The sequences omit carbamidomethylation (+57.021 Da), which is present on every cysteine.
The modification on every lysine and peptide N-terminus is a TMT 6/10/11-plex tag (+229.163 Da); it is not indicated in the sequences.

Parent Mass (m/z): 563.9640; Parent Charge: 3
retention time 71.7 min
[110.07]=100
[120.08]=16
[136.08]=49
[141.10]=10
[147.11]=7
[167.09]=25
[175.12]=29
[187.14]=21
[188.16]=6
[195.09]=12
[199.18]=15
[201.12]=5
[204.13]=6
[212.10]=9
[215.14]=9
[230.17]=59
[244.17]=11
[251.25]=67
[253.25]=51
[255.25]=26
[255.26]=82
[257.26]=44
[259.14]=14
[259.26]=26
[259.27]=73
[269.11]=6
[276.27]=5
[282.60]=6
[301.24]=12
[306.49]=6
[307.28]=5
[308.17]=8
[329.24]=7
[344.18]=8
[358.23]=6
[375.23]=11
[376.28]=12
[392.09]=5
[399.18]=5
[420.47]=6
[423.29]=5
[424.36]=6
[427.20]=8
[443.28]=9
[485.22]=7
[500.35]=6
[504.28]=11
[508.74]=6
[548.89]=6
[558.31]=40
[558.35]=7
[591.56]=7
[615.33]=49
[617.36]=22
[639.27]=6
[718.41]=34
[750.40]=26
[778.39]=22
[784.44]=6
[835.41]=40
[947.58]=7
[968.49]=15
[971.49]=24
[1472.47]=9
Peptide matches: {"VNDGYGHTIEVTR": 0.99}
Mods: only the fixed ones | Chemical formula: C70[13C]4H117N20[15N]O24 | Theoretical neutral mass: 1688.8685 Da | Bond coverage: 11 of 12 | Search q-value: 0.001 | Protein's organism: Mytilus galloprovincialis | Observed mass: 1688.870 Da | Residues the ladder does not order: V11-T12
Annotated peaks:
- imm. H, 110.07
- imm. Y, 136.08
- y1, 175.12
- tag ion, 230.17
- y2-17, 259.14
- a1, 301.24
- b1, 329.24
- internal-TIE, 344.18
- y3, 375.23
- b2, 443.28
- y4, 504.28
- b3, 558.31
- b4, 615.33
- y5, 617.36
- y6, 718.41
- a5, 750.40
- b5, 778.39
- b6, 835.41

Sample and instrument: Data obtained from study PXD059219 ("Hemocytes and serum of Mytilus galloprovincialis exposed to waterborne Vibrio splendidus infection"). The sample was obtained from Mytilus galloprovincialis. Hemolymph pools centrifuged into hemocytes and serum; urea/thiourea/CHAPS lysis, acetone precipitation, TCEP/IAA, trypsin digestion; TMT-10plex labelling (5 control, 5 infected), high-pH reversed-phase fractionation into 8 fractions; nanoLC-MS/MS on LTQ-Orbitrap Elite. Recorded for this sample: run type: fraction series; material: hemocytes; tmt mix: 5 control and 5 Vibrio splendidus infected pools; fraction: high pH fraction 3. Cleaved with trypsin. Instrument | LTQ Orbitrap Elite.